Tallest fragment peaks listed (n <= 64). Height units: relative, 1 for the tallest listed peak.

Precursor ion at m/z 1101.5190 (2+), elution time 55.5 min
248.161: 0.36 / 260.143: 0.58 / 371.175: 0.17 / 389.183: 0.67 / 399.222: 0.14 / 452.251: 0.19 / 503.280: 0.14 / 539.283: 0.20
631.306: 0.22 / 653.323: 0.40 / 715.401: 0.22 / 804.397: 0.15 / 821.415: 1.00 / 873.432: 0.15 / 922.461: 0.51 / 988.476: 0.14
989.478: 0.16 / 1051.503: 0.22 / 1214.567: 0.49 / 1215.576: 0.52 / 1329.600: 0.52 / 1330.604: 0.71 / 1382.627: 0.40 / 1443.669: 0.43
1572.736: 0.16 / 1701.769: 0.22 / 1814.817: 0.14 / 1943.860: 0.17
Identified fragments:
- y2, 248.161
- y4, 452.251
- y5, 539.283
- y6, 653.323
- y8, 821.415
- y9, 922.461
- y10, 1051.503
- y11, 1214.567
- y12, 1329.600
- b2, 260.143
- b3, 389.183
- b5, 631.306
- b7, 873.432
- b8, 988.476
- y8-17, 804.397
- b3-18, 371.175
- b8 iso1, 989.478
- y11 iso1, 1215.576
- y12 iso1, 1330.604
Putative peptide: MKELEELDYETPANSGFTK (very strong, 99%)
PTMs: none
Calculated mass: 2201.0198 Da
Precursor error: +1.6 ppm
Share of listed intensity explained: 78%
Bonds covered: 12 of 18
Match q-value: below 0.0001
Precursor neutral mass: 2201.023 Da
Residues the ladder does not order: M1-K2, L4-E5, E6-L7, P12-A13, G16-F17, T18-K19

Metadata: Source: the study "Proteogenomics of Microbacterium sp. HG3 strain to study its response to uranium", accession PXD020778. The sample under study is from Microbacterium sp. Experimental condition: strain: HG3. Protease for the digest: trypsin. The instrument was Q Exactive HF.